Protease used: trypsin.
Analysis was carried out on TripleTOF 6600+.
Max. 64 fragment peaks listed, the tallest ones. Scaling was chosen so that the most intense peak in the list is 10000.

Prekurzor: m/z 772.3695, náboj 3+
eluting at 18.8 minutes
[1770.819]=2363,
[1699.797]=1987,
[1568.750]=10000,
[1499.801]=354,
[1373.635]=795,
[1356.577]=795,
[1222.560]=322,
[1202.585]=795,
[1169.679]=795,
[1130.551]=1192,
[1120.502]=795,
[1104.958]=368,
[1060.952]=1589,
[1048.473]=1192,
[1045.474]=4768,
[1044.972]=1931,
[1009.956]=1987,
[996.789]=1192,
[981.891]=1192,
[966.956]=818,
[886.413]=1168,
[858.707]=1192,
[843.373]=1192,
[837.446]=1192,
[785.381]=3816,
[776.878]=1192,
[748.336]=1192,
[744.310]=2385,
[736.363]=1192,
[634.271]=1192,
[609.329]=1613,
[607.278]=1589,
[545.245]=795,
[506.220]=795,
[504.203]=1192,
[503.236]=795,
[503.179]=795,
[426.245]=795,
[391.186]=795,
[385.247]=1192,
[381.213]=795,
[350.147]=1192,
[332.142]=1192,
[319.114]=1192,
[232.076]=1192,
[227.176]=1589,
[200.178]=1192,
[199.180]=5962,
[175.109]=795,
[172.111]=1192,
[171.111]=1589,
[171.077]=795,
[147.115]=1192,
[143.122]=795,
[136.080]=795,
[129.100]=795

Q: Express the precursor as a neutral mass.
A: (m/z − 1.00728) × 3 = 2314.087 Da.

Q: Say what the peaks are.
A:
- 391.186: y3 +SER
- 506.220: y4 +D
- 607.278: y5 +T
- 736.363: y13^2
- 1568.750: y14 +P
- 1699.797: y15 +M
- 1770.819: y16 +A
- 1044.972: y19^2 +ASC[Carbamidomethyl]
- 227.176: b2 +LI
- 385.247: b4 +AS
- 1373.635: b13
- 199.180: a2
- 1045.474: y19^2+i

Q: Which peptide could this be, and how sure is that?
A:
  LIASC[Carbamidomethyl]AMPVQNGMVVHTDSER (firm, 99%)

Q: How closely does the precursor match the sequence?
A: The theoretical m/z is 772.3695, which gives an error of -0.1 ppm.

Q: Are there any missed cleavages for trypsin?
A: No site was missed.

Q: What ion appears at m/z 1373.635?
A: The ion b13 accounts for m/z 1373.635: the first 13 residues (LIASCAMPVQNGM), charge 1+.